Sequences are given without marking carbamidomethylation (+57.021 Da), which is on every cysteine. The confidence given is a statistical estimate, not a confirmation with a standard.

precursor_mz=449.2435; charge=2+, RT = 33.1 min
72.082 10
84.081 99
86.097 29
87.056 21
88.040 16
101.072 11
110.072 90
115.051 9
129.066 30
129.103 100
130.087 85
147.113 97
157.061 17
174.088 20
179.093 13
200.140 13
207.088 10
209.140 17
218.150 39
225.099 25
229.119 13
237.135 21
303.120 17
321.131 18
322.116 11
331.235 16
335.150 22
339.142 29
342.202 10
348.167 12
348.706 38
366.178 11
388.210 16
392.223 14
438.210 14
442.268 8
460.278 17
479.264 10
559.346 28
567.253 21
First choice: AGADVIHSK (about even); HAIDGSVAK (less likely)
The fragments do not clearly separate these candidates.
Peak identities (first sequence):
72.08,immonium V
84.08,immonium K-NH3
86.10,immonium L/I
88.04,immonium D
101.07,a2
110.07,immonium H
129.07,b2
129.10,y1-H2O
130.09,y1-NH3
147.11,y1

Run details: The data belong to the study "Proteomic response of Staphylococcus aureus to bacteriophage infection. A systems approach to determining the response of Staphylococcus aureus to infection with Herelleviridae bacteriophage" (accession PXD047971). The sample originates from Staphylococcus aureus. Conditions of this sample: strain: SA191REV (sequence type 239); material: cells; medium: LB. The proteins underwent trypsin digestion. Source instrument: Q Exactive HF.